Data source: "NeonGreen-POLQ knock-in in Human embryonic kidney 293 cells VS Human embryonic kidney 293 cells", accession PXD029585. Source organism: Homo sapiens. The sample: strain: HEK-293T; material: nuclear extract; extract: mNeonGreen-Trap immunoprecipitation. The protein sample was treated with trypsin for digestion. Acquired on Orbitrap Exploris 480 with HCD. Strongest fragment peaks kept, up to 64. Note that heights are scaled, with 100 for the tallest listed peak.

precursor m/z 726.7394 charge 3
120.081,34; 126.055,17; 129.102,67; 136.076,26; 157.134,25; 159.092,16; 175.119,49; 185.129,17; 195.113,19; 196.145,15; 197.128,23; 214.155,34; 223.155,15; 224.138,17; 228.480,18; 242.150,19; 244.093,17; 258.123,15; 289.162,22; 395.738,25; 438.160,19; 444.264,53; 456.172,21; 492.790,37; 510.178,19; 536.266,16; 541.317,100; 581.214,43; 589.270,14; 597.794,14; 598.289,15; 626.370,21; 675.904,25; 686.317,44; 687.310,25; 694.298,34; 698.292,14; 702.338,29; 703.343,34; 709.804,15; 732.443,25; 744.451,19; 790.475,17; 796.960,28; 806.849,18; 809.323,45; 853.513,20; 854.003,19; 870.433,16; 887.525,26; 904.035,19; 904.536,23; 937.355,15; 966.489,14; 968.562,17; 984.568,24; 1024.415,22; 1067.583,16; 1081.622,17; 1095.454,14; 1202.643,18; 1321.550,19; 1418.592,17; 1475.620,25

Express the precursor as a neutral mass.
2177.196 Da = 3 × (m/z − 1.00728).

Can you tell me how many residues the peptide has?
Its length is 20 residues.

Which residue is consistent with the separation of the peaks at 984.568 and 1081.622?
Spacing 97.054 -> proline (P), residue mass 97.053.

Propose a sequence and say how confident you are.
QDQTLELVGLPPPPPPPARR
Confidence in the match: confident
Other candidates: -

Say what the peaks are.
y1 +R (175.119), y7 (790.475), y7++ (395.738), y8 +P (887.525), y8++ (444.264), y9 +P (984.568), y9++ (492.790), y10 +P (1081.622), y10++ (541.317), y12++ +GL (626.370), y13++ +V (675.904), y14++ +L (732.443), y15++ +E (796.960), y16++ +L (853.513), y17++ +T (904.035), b2 +QD (244.093), b4-NH3 (456.172), b6-NH3 (698.292), b9-H2O (966.489), y17++ isotope (904.536)
Probable co-eluting peptide: QLIIVHGPPEASQDLAECCR (3+, m/z 727.03): b2 (242.150), y4 (510.178), y5 (581.214), y6 (694.298), y7 (809.323), y9 (1024.415), y10 (1095.454), y12 (1321.550), y14 (1475.620)